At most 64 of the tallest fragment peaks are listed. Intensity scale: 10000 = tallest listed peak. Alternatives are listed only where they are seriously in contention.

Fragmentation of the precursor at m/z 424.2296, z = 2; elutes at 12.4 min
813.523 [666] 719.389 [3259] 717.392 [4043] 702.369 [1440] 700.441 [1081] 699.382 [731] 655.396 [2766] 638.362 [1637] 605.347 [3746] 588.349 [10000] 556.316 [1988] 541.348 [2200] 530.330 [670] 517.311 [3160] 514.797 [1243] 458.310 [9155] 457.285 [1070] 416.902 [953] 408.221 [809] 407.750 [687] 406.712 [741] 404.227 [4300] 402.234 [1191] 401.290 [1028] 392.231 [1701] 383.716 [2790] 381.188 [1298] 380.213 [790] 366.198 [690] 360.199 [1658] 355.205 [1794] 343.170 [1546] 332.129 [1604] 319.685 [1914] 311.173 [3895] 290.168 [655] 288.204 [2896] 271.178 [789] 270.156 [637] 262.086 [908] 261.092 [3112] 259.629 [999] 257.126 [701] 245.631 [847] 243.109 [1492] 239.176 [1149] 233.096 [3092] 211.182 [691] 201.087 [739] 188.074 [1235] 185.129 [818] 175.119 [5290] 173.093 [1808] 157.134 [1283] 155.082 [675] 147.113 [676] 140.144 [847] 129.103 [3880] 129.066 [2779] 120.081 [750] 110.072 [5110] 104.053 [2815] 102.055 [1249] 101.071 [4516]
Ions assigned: y4 at 458.31, y1 at 175.12, a2 at 101.07, y5 at 605.35, y6 at 719.39, y2 at 288.20, M immonium at 104.05, b2 at 129.07, y5-64 at 541.35, precursor-64^2 at 392.23, y6^2 at 360.20, b3 at 243.11, y6-17 at 702.37, y3 at 401.29, y2-17 at 271.18
First choice: GANM(ox)GILR (prob. 99%)
Chemical formula: C34H62N12O11S | Monoisotopic mass: 846.4382 Da | Precursor error: +7.6 ppm | Share of listed intensity explained: 34% | Bonds covered: 6 of 7 | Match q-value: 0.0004 | Protein's organism: Nitratidesulfovibrio vulgaris | Neutral mass: 846.445 Da | Order taken from the database: G1-A2

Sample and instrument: Species in the dataset: Nitratidesulfovibrio vulgaris str. Hildenborough and Methanococcus maripaludis S2. Proteins were digested with trypsin. Tandem mass spectra were obtained on Orbitrap Exploris 480 by means of HCD fragmentation.